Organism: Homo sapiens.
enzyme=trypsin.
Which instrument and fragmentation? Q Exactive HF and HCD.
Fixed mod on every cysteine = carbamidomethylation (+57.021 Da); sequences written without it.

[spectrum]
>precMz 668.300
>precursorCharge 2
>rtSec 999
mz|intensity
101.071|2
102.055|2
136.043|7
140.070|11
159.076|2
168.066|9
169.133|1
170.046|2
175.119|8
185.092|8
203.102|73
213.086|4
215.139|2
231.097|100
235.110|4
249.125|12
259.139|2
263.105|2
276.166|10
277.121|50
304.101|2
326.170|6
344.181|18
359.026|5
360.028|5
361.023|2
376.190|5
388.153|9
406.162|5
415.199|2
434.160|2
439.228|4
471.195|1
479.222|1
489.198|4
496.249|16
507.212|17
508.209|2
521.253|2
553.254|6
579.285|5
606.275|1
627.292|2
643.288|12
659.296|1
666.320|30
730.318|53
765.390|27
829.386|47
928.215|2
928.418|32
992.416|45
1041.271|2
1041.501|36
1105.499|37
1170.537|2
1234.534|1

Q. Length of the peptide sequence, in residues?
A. A total of 11 residues.

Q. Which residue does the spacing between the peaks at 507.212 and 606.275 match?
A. That is a gap of 99.063, so it matches valine (V) (residue mass 99.068).

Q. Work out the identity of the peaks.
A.
- immonium E, 102.06
- y1+, 175.12
- a2+, 203.10
- b2-H2O+, 213.09
- b2+, 231.10
- int M[Dioxidation]V-CO, 235.11
- int LM[Dioxidation]-CO, 249.13
- y2-NH3+, 259.14
- int M[Dioxidation]V, 263.11
- y2+, 276.17
- int LM[Dioxidation], 277.12
- b3-H2O+, 326.17
- b3+, 344.18
- int LM[Dioxidation]V, 376.19
- int ELM[Dioxidation]-H2O, 388.15
- int ELM[Dioxidation], 406.16
- y7++, 415.20
- y3+, 439.23
- y4-NH3+, 479.22
- b4-H2O+, 489.20
- y4+, 496.25
- b4+, 507.21
- y9-CH4SO++, 521.25
- y9++, 553.25
- y5-CH4SO+, 579.29
- b5+, 606.28
- y5+, 643.29
- precursor-H2O++, 659.30
- y6-CH4SO+, 666.32
- y6+, 730.32
- y7-CH4SO+, 765.39
- y7+, 829.39
- y8-CH4SO+, 928.42
- y8+, 992.42
- y9-CH4SO+, 1041.50
- y9+, 1105.50
- y10-CH4SO+, 1170.54
- y10+, 1234.53

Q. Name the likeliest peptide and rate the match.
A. TELM[Dioxidation]VSM[Oxidation]GYTR
Confidence in the match: 0.90